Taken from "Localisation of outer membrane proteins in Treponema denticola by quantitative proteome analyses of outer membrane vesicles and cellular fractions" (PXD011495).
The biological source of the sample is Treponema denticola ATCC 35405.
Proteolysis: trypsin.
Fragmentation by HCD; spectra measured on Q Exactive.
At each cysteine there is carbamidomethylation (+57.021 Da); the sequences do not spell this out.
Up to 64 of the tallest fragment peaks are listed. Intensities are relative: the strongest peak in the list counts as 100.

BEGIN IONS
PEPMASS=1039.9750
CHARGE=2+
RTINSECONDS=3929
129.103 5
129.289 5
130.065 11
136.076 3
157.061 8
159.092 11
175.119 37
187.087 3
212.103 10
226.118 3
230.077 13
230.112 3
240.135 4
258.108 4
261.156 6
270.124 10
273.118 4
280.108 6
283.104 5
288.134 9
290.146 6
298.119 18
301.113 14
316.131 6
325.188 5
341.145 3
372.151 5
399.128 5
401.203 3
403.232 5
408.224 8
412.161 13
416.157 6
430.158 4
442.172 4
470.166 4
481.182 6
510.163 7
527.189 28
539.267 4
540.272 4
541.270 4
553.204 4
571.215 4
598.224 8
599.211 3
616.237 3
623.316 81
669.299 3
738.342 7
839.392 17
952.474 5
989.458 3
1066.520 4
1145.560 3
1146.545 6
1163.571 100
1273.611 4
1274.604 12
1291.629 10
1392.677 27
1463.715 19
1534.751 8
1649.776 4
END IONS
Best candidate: EWNDAATQPNITN[Deamidated]GYIDR 0.99
PTMs: deamidation on N13; Molecular formula: C89H131N25O33; Precursor error: +0.6 ppm; Explained intensity: 80%; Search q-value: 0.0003; Protein match: Oligopeptide/dipeptide ABC transporter, periplasmic peptide-binding protein, putative (TDE_0985, Q73P15); Protein's organism: Treponema denticola; Precursor neutral mass: 2077.935 Da; Residues whose order the peaks leave open: E1-W2, G14-Y15
Explained peaks:
- y1, 175.119
- y2, 290.146
- y3, 403.232
- y5, 623.316
- y6, 738.342
- y7, 839.392
- y8, 952.474
- y9, 1066.520
- y10, 1163.571
- y11, 1291.629
- y12, 1392.677
- y13, 1463.715
- y14, 1534.751
- y15, 1649.776
- b2, 316.131
- b5, 616.237
- y2-NH3, 273.118
- y10-H2O, 1145.560
- y10-NH3, 1146.545
- y11-H2O, 1273.611
- y11-NH3, 1274.604
- b2-H2O, 298.119
- b3-H2O, 412.161
- b4-H2O, 527.189
- b5-H2O, 598.224
- b5-NH3, 599.211
- a2, 288.134
- int PN, 212.103
- int QP, 226.118
- int ND, 230.077
- int TQ, 230.112
- int DAA, 258.108
- int NDA, 301.113
- int PNI, 325.188
- int NDAA, 372.151
- int WND, 416.157
- imm. Y, 136.076
- imm. W, 159.092